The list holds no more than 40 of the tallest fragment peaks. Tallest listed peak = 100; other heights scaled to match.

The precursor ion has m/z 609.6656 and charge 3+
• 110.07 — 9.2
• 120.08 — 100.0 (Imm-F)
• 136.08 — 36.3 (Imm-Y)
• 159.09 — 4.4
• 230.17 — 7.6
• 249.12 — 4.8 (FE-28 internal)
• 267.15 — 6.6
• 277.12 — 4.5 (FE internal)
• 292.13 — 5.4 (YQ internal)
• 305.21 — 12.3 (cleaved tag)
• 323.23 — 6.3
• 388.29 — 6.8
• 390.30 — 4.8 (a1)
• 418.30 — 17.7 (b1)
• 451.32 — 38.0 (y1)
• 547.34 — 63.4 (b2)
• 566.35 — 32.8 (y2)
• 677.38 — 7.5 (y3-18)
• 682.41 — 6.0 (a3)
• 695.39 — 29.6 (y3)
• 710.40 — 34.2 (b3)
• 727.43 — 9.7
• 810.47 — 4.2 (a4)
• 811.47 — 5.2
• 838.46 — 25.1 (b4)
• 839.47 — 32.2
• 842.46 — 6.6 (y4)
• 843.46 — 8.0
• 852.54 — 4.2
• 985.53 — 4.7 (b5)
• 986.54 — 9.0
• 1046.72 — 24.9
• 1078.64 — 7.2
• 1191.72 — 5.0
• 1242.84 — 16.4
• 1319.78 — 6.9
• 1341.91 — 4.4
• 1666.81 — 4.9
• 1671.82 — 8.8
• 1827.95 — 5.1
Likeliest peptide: [+304.2071]-IEYQFFEDK[+304.2071]
Est. probability: 99%
Other contenders: nothing close
Elemental formula: C74[13C]14H129N13[15N]4O24
Error: +0.1 ppm
Matched intensity: 69%
Bonds covered: 8 of 8
Neutral mass: 1825.975 Da
Order not fixed by the main ion series: none

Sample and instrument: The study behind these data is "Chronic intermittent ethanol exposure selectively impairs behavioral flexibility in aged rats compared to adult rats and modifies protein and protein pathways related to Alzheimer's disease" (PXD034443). This sample is of Rattus norvegicus origin. The sample: material: hippocampus; time: young adult (8 weeks old at start); tmt mix: ethanol gavage and water gavage rats; fraction: 1. Proteolysis: trypsin. Data were collected on Q Exactive HF.